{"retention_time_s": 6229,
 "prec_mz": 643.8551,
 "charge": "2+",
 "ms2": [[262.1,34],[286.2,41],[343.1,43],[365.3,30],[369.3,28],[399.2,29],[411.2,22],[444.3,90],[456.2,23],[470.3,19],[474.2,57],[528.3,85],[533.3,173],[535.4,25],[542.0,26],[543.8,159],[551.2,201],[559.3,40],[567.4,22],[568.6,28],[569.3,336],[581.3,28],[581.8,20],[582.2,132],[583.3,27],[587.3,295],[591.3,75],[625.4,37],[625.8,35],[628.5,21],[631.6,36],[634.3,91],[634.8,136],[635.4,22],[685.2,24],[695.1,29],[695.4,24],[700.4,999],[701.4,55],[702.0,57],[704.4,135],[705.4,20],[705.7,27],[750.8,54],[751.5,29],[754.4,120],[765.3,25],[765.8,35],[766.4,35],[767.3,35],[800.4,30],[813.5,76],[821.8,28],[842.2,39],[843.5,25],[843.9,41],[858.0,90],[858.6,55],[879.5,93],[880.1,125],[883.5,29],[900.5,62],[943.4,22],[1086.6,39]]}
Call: VTWSIPEVLSR
Match confidence: secure, 99%
Modifications: none
Calculated mass: 1285.7030 Da
Explained intensity: 45%
Backbone bonds with an ion: 4 of 10
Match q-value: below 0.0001
Fragment annotation: 262.1: y2 | 369.3: b3-H2O | 543.8: y9++ | 559.3: a5 | 569.3: b5-H2O | 587.3: b5 | 634.8: precursor-H2O++ | 700.4: y6 | 701.4: y6 isotope | 883.5: y8-NH3 | 900.5: y8 | 1086.6: y9

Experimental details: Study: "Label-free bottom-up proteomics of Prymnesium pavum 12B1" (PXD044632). Material from Prymnesium parvum was analysed. Experimental condition: strain: 12B1; material: lyophilized cell pellet; extract: tryptic peptides (urea/SDS lysate). The digestion used trypsin. Spectra were recorded on Orbitrap Fusion using CID fragmentation. MS2 resolution: low (0.5 m/z tolerance).